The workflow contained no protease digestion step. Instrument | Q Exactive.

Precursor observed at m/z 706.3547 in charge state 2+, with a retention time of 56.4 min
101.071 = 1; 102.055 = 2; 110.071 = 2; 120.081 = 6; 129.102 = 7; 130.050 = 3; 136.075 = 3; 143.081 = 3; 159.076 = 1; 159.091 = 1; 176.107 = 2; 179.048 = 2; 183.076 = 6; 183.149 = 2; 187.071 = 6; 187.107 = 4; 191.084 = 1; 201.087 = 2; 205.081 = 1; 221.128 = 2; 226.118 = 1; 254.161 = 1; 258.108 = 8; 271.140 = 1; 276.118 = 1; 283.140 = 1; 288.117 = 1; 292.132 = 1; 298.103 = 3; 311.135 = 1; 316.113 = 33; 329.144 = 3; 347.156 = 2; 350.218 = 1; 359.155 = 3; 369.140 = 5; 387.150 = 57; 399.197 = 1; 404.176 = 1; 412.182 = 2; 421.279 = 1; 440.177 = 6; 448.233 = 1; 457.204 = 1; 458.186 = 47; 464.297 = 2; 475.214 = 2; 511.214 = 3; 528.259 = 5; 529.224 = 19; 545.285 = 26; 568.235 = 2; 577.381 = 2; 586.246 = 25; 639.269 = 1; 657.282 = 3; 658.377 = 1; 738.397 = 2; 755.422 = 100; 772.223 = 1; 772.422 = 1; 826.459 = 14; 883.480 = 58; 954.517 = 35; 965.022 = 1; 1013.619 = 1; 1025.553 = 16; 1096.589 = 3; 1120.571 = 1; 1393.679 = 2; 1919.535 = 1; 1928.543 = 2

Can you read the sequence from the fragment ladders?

The uncharged mass of the precursor at m/z 706.3547 (2+) is 1410.695 Da.

y ions, from the C-terminus, starting at water plus a proton (19.018):
y1 179.048: +160.030 = C(+57.02)
y2 292.132: +113.084 = L/I
y3 448.233: +156.101 = R
y4 545.285: +97.052 = P
y6 755.422: +210.137 = a gap, perhaps L/I + P
y7 826.459: +71.037 = A
y8 883.480: +57.021 = G
y9 954.517: +71.037 = A
y10 1025.553: +71.036 = A
y11 1096.589: +71.036 = A
The whole peptide (MH+) lies 315.11 above the last y ion, matching a gap, perhaps E + W

Starting from a proton (1.007), the b series reads from the N-terminus:
b1 130.050: +129.043 = possibly E
b2 201.087: +71.037 = A
b3 316.113: +115.026 = D
b4 387.150: +71.037 = A
b5 458.186: +71.036 = A
b6 529.224: +71.038 = A
b7 586.246: +57.022 = G
b8 657.282: +71.036 = A
b(n) 1120.571: +463.289 = a gap that this step does not resolve
The last b ion falls 273.12 short of MH+ minus water, which corresponds to a gap, perhaps C(+57.02) + L/I, or S + W

The steps fix <129.043>ADAAAGA<210.137>PRLC(+57.02), where a mass stands for residues that they leave open. L is written for L/I.

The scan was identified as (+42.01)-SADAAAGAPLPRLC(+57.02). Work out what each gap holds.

Gap 129.043 -> (+42.01)-S (129.043)
Gap 210.137 -> PL (210.137)
Calculated mass 1410.693 Da; observed 1410.695 Da.

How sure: high
Fragment matches: {"a1": 102.06, "b1": 130.05, "int(AA)": 143.08, "int(AD-CO)": 159.08, "y1": 179.05, "b2-H2O": 183.08, "int(AD)": 187.07, "b2": 201.09, "int(GAP)": 226.12, "int(PR)": 254.16, "int(ADA)": 258.11, "int(AAAG)": 271.14, "a3": 288.12, "y2": 292.13, "b3-H2O": 298.10, "b3": 316.11, "int(ADAA)": 329.14, "a4": 359.16, "b4-H2O": 369.14, "b4": 387.15, "b5-H2O": 440.18, "y3": 448.23, "b5": 458.19, "int(PLPR)": 464.30, "b6-H2O": 511.21, "y4-NH3": 528.26, "b6": 529.22, "y4": 545.29, "b7-H2O": 568.24, "int(PLPRL)": 577.38, "b7": 586.25, "b8-H2O": 639.27, "b8": 657.28, "y6-NH3": 738.40, "y6": 755.42, "y7": 826.46, "y8": 883.48, "y9": 954.52, "y10": 1025.55, "y11": 1096.59, "b12": 1120.57}